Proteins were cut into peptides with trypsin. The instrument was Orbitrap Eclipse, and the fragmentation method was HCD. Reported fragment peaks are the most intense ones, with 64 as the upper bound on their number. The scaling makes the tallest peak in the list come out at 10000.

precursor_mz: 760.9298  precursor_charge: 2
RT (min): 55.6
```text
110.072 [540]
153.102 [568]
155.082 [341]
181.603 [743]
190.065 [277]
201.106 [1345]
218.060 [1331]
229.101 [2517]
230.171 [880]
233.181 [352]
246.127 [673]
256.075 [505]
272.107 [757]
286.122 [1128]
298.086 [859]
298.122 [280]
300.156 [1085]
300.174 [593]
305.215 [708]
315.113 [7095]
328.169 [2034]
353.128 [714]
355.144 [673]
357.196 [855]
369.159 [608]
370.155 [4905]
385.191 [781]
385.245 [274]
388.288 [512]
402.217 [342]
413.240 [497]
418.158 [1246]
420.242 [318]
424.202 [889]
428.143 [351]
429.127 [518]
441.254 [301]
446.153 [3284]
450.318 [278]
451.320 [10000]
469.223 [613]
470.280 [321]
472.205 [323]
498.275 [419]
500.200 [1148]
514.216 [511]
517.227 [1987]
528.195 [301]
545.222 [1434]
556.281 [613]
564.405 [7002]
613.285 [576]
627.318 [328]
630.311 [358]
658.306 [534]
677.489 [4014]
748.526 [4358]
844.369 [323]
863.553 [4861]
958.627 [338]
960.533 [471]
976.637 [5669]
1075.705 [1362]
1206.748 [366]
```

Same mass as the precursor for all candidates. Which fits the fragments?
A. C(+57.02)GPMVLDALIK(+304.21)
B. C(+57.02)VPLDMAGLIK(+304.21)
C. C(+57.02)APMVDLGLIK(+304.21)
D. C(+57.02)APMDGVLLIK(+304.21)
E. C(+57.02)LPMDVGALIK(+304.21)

Candidate A, C(+57.02)GPMVLDALIK(+304.21). b and y ions with a match: 14 for A, 4 for B, 4 for C, 4 for D and 5 for E.

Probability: 99%
Matched peaks: 155.082 is GP internal, 190.065 is a(2), 201.106 is PM-28 internal, 218.060 is b(2), 229.101 is PM internal, 286.122 is GPM internal, 300.156 is LDA internal, 305.215 is cleaved tag, 315.113 is b(3), 328.169 is PMV internal, 385.191 is GPMV internal, 413.240 is LDAL internal, 418.158 is a(4), 428.143 is b(4)-18, 441.254 is PMVL internal, 446.153 is b(4), 451.320 is y(1), 517.227 is a(5), 545.222 is b(5), 556.281 is PMVLD internal, 564.405 is y(2), 627.318 is PMVLDA internal, 630.311 is a(6), 658.306 is b(6), 677.489 is y(3), 748.526 is y(4), 844.369 is b(8), 863.553 is y(5), 958.627 is y(6)-18, 976.637 is y(6), 1075.705 is y(7), 1206.748 is y(8)